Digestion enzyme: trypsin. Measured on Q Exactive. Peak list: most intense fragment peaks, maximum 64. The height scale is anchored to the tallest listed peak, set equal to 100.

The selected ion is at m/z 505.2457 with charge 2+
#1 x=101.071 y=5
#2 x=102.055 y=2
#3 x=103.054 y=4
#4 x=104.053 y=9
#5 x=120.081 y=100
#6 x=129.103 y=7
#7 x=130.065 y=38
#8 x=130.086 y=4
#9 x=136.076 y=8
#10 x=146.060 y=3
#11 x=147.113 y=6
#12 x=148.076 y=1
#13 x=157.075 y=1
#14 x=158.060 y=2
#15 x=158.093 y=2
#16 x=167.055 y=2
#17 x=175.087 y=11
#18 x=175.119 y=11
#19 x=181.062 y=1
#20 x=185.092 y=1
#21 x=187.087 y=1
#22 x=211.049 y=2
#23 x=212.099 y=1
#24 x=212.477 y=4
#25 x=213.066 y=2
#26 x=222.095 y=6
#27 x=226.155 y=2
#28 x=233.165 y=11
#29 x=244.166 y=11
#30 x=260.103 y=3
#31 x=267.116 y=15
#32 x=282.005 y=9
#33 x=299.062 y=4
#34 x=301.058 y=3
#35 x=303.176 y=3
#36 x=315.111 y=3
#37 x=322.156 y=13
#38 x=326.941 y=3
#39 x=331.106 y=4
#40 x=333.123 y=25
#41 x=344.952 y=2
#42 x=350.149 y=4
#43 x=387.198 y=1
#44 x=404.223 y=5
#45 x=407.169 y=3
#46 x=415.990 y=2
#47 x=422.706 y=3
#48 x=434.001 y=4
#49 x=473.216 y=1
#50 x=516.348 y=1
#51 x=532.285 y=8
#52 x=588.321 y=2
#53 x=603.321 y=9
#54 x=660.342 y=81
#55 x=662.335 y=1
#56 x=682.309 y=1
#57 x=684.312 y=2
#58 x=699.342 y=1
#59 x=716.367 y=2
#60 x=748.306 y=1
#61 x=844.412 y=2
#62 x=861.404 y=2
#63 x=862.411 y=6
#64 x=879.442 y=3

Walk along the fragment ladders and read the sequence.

The precursor's neutral mass is 1008.477 Da, given m/z 505.2457 and charge 2+.

y series read C-terminus first; origin at water plus a proton (19.018):
y1 175.119: +156.101 = R
y2 303.176: +128.057 = Q
y3 404.223: +101.047 = T
y4 532.285: +128.062 = Q
y5 603.321: +71.036 = A
y6 660.342: +57.021 = G
y? 862.411: +202.069 = a gap that fits A + M, or C + V, or D + S (order open)
Gap from the last y ion to MH+: 147.07 = F

b series, read from the N-terminus, beginning at a proton (1.007):
b2 350.149: +349.142 = a gap that fits W + Y (order open)
b3 407.169: +57.020 = G

Combined: F[202.069]GAQTQR. These steps give only the mass of each gap.

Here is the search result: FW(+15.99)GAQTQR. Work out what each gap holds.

Gap 202.069 -> W(+15.99) (202.074)
Its calculated mass is 1008.478 Da, and the precursor gives 1008.477.

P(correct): 90%
Assignments:
101.071 → imm(Q)
120.081 → imm(F)
158.093 → y1-NH3
175.119 → y1
260.103 → int(W(+15.99)G)
303.176 → y2
322.156 → a2
350.149 → b2
387.198 → y3-NH3
404.223 → y3
407.169 → b3
422.706 → y7-H2O++
532.285 → y4
603.321 → y5
660.342 → y6
844.412 → y7-H2O
862.411 → y7